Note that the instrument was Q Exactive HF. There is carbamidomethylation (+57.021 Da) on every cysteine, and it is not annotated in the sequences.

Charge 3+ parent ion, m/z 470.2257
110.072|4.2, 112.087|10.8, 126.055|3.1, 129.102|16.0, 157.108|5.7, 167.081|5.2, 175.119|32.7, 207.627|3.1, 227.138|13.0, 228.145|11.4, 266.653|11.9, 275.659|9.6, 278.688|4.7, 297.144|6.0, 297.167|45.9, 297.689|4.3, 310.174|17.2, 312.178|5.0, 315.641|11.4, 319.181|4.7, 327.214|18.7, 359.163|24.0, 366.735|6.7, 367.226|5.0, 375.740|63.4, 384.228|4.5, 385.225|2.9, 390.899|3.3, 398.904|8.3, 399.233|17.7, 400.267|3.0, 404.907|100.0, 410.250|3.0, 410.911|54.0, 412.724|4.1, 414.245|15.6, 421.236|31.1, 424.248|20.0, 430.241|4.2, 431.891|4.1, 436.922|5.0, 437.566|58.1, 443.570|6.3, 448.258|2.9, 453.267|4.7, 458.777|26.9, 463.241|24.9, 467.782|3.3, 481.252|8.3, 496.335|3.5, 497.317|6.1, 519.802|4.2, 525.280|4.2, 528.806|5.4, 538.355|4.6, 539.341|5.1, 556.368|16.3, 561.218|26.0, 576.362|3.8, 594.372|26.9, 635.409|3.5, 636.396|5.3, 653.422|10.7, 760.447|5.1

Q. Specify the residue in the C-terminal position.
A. Arginine [R].

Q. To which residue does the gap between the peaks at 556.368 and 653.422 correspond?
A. They sit 97.054 apart, and that matches proline (P) (residue mass 97.053).

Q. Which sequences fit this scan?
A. RAS(+79.97)PS(+79.97)PPPKRR (prob. 99%)

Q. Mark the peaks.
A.
immonium R-NH3 112.087
y1-H2O 157.108
y1 175.119
b2 228.145
y4^2 278.688
b3-H3PO4 297.167
y5^2 327.214
y6-NH3^2 367.226
y6^2 375.740
y7-H3PO4^2 410.250
parent-H3PO4^3 437.566
y8-H3PO4^2 458.777
y4-H2O 538.355
y4-NH3 539.341
y4 556.368
b5-H3PO4 561.218
int PPPKR 576.362
y5-NH3 636.396
y5 653.422

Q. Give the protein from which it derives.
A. Serine/arginine repetitive matrix protein 1 (SRRM1, Q8IYB3), residues 624 to 634.

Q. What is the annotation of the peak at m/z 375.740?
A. m/z 375.740 = y6^2; the last 6 residues (PPPKRR), charge 2+.

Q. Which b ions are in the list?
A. b2.

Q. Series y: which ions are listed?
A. y1, y4, y5 and y6.